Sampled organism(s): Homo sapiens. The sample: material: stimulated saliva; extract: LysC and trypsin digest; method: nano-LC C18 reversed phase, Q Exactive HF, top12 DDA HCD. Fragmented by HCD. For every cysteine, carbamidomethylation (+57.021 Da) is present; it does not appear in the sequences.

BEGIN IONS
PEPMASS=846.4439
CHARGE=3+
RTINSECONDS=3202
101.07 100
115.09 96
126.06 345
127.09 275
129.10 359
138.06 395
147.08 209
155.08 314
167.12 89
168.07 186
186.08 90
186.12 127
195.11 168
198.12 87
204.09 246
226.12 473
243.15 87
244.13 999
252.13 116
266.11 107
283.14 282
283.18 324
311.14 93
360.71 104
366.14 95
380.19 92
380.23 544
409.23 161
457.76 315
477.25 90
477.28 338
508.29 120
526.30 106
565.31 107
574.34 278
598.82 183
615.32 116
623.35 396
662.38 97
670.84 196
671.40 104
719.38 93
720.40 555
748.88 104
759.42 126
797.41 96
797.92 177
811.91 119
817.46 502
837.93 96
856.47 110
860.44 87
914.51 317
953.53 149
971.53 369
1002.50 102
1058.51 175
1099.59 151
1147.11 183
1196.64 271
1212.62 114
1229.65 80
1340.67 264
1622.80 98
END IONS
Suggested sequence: PGQPKNGGQPPPGQPKGPPPPPGQPK isolated at M+1 (strong, 90%)
Mods: none
Theoretical neutral mass: 2535.3346 Da
Order not fixed by the main ion series: P1-G2, N6-G13, P15-K16, P22-K26
Assigned peaks: 101.07: imm. Q, 127.09: a2, 129.10: y1-H2O, 155.08: b2, 252.13: internal PPG, 266.11: b3-NH3, 283.14: b3, 283.18: internal PKG, 360.71: y7 2+, 380.19: b4, 380.23: internal PKGP, 409.23: y8 2+, 457.76: y9 2+, 477.25: internal PPPGQ, 477.28: internal PKGPP, 508.29: b5, 526.30: y5, 565.31: internal PGQPKG, 574.34: internal PKGPPP, 623.35: y6, 670.84: b14 2+, 720.40: y7, 817.46: y8, 914.51: y9, 971.53: y10, 1212.62: b13, 1340.67: b14